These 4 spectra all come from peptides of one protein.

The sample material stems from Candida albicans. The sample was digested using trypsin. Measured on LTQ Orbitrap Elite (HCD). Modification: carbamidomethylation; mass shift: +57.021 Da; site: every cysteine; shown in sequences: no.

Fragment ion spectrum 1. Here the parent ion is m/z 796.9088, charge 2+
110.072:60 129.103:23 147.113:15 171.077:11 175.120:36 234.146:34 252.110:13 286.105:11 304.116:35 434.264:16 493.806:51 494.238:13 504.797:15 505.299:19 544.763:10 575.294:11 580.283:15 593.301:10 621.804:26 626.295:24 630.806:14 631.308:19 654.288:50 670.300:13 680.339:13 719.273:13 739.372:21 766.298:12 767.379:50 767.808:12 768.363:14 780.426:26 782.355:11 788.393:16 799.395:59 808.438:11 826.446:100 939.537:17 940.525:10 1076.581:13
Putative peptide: STDVNHIPSHATVSK (99%)
Ions assigned: 110.072 immonium H | 129.103 y1-H2O | 147.113 y1 | 171.077 b2-H2O | 234.146 y2 | 252.110 int NH | 286.105 b3-H2O | 304.116 b3 | 434.264 y4 | 494.238 int PSHAT | 505.299 y5 | 544.763 b10²⁺ | 580.283 b11²⁺ | 621.804 b12-H2O²⁺ | 626.295 a6 | 630.806 b12²⁺ | 631.308 b12²⁺ 13C | 654.288 b6 | 680.339 b13²⁺ | 767.379 b7 | 788.393 p-NH3²⁺ | 808.438 y8-H2O | 826.446 y8 | 939.537 y9 | 1076.581 y10

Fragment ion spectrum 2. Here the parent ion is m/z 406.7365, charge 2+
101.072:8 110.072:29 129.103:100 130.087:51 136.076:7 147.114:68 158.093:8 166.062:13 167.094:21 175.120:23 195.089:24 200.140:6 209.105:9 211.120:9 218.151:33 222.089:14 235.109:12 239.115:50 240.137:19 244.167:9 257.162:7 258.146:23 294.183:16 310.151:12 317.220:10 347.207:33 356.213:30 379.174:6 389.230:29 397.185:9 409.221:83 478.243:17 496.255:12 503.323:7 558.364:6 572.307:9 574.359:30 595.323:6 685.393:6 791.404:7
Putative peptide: THASVVAK (99%)
Ions assigned: 110.072 immonium H | 129.103 y1-H2O | 130.087 y1-NH3 | 147.114 y1 | 200.140 y2-H2O | 209.105 int HA | 211.120 a2 | 218.151 y2 | 239.115 b2 | 240.137 int ASV-H2O | 258.146 int ASV | 310.151 b3 | 317.220 y3 | 347.207 y7-H2O²⁺ | 356.213 y7²⁺ | 379.174 b4-H2O | 397.185 b4 | 478.243 b5-H2O | 496.255 b5 | 503.323 y5 | 574.359 y6 | 595.323 b6

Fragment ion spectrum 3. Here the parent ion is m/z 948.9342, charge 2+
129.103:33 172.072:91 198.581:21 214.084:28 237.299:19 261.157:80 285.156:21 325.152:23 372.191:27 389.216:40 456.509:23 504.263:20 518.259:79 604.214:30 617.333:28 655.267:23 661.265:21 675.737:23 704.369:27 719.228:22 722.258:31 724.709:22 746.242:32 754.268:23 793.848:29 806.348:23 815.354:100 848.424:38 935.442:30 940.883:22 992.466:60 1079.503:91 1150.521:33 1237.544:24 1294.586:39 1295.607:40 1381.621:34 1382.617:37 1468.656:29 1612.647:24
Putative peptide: GNIGSSSGSASGSGSSVEQGGK (99%)
Ions assigned: 129.103 y1-H2O | 172.072 b2 | 261.157 y3 | 285.156 b3 | 325.152 b4-NH3 | 372.191 y4-NH3 | 389.216 y4 | 518.259 y5 | 617.333 y6 | 704.369 y7 | 848.424 y9 | 935.442 y10 | 992.466 y11 | 1079.503 y12 | 1150.521 y13 | 1294.586 y15 | 1381.621 y16 | 1382.617 y16 13C | 1468.656 y17

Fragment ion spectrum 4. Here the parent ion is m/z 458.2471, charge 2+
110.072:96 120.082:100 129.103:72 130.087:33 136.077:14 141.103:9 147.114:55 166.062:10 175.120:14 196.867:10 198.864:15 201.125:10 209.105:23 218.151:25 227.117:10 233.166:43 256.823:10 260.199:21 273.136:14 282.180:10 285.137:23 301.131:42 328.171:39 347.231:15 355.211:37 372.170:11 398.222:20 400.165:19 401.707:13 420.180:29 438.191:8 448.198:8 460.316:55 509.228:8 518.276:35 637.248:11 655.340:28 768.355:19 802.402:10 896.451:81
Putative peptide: LFHYHAK (99%)
Ions assigned: 110.072 immonium H | 120.082 immonium F | 129.103 y1-H2O | 130.087 y1-NH3 | 136.077 immonium Y | 147.114 y1 | 201.125 y2-NH3 | 209.105 int HA | 218.151 y2 | 233.166 a2 | 273.136 int HY-CO | 285.137 int FH | 301.131 int HY | 328.171 y5²⁺ | 355.211 y3 | 372.170 int YHA | 398.222 b3 | 401.707 y6²⁺ | 438.191 int HYH | 448.198 int FHY | 509.228 int HYHA | 518.276 y4 | 655.340 y5 | 802.402 y6

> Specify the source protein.
Uncharacterized protein (CAALFM_C111200WA, A0A1D8PF42).